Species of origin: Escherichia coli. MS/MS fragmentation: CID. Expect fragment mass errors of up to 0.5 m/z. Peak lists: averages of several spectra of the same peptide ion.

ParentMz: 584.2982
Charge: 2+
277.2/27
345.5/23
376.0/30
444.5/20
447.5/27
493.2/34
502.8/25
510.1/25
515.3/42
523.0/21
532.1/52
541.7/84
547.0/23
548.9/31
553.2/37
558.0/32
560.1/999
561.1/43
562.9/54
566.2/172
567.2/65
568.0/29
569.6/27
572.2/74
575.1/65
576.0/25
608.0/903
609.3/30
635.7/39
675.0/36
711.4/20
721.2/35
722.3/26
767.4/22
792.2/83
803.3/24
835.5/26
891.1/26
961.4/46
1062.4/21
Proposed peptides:
1. YIVALDQGTTS (firm)
Mods: none
Formula: C51H82N12O19
Monoisotopic mass: 1166.5819 Da
Explained intensity: 65%
Protein match: Glycerol kinase (glpK, P0A6F3)
Position in protein: 6-16
Organism: Escherichia coli
Order not shown by the fragments: Y1-V3, G8-T9
Peak assignments: 376.0 [b3] | 493.2 [y5] | 560.1 [b5] | 561.1 [b5 isotope] | 608.0 [y6] | 721.2 [y7] | 792.2 [y8] | 803.3 [b7] | 961.4 [b9] | 1062.4 [b10]